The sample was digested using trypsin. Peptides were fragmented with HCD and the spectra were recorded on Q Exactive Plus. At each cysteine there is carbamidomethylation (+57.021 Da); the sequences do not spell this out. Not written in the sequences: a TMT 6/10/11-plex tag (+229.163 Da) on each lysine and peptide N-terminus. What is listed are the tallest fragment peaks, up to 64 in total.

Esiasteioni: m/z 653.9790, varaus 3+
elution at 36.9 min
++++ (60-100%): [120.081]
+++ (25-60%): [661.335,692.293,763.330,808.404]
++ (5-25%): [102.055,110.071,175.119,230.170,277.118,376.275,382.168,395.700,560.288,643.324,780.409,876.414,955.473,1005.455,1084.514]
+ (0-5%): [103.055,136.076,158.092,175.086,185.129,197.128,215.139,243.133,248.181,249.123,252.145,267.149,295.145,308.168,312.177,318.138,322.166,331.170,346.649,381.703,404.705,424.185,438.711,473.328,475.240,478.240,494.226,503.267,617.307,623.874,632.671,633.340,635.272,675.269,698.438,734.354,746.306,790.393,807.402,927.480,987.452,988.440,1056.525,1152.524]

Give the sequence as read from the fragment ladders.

The precursor ion (m/z 653.9790, charge 3+) has a neutral mass of 1958.915 Da.

y ladder, read from the C-terminal end, beginning with water plus a proton (19.018):
y1 175.119: +156.101 = R
y2 312.177: +137.058 = H
y3 475.240: +163.063 = Y
y4 635.272: +160.032 = C(+57.02)
y5 692.293: +57.021 = G
y6 763.330: +71.037 = A
y7 876.414: +113.084 = L/I
y8 1005.455: +129.041 = E
y9 1152.524: +147.069 = F
Mass difference, last y ion to MH+: 807.40 = a gap that this step does not resolve

b series, read from the N-terminus, beginning at a proton (1.007):
b 503.267: +502.260 = a gap that fits C(+57.02) + L/I, or S + W, after taking off the terminal +229.16 (order open)
b 560.288: +57.021 = G
b 661.335: +101.047 = T
b 808.404: +147.069 = F
b 955.473: +147.069 = F
b 1084.514: +129.041 = E

Reading, N- to C-terminus: {502.260}GTFFELAGCYHR (unresolved stretches are given as masses). L stands for leucine or isoleucine, which have the same mass.

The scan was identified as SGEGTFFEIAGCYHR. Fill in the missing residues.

502.260 = [TMT6plex]-SGE (calculated 502.259)
Total: 1958.915 Da calculated, 1958.915 Da from the precursor.

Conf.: 0.99
Peak identities: [(102.06, "immonium E"), (110.07, "immonium H"), (120.08, "immonium F"), (136.08, "immonium Y"), (158.09, "y1-NH3"), (175.12, "y1"), (185.13, "internal-IA"), (215.14, "internal-EI-CO"), (230.17, "intact tag"), (243.13, "internal-EI"), (249.12, "internal-TF"), (267.15, "internal-FF-CO"), (277.12, "internal-FE"), (295.15, "internal-FF"), (312.18, "y2"), (318.14, "y4^2+"), (346.65, "y5^2+"), (382.17, "y6^2+"), (424.19, "internal-FFE"), (438.71, "y7^2+"), (475.24, "y3"), (494.23, "y8-H2O^2+"), (503.27, "b3"), (560.29, "b4"), (633.34, "a5"), (635.27, "y4"), (643.32, "b5-H2O"), (661.34, "b5"), (675.27, "y5-NH3"), (692.29, "y5"), (746.31, "y6-NH3"), (763.33, "y6"), (780.41, "a6"), (790.39, "b6-H2O"), (808.40, "b6"), (876.41, "y7"), (927.48, "a7"), (955.47, "b7"), (987.45, "y8-H2O"), (1005.46, "y8"), (1056.53, "a8"), (1084.51, "b8"), (1152.52, "y9")]